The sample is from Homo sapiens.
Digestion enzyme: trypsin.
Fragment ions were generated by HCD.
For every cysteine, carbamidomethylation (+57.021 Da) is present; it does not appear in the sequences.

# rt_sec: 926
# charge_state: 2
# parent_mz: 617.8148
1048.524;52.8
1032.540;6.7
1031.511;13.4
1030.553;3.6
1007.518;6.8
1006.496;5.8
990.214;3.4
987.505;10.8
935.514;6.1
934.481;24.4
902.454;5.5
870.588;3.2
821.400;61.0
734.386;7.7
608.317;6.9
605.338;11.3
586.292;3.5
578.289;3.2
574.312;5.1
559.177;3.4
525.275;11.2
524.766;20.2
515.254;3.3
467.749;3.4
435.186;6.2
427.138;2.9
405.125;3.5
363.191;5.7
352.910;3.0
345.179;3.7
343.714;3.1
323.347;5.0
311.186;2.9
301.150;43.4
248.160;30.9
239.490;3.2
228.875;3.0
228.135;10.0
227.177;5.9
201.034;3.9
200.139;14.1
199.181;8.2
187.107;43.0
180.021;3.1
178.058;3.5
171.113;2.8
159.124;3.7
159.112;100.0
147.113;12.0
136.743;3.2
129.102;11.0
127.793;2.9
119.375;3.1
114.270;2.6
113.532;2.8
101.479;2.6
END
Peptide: SVNLSENKDTK (secure, 99%)
Formula: C50H87N15O21; Monoisotopic mass: 1233.6201 Da; Error: -4.1 ppm; Share of listed intensity explained: 68%; Bond coverage: 6 of 10; Measured neutral mass: 1233.615 Da
Ions assigned: y1-H2O at 129.10, y1 at 147.11, a2 at 159.11, b2 at 187.11, internal-NL-CO at 200.14, internal-NL at 228.14, y2 at 248.16, b3 at 301.15, y3-H2O at 345.18, y3 at 363.19, y8²⁺ at 467.75, y9²⁺ at 524.77, y7 at 821.40, y8 at 934.48, y9 at 1048.52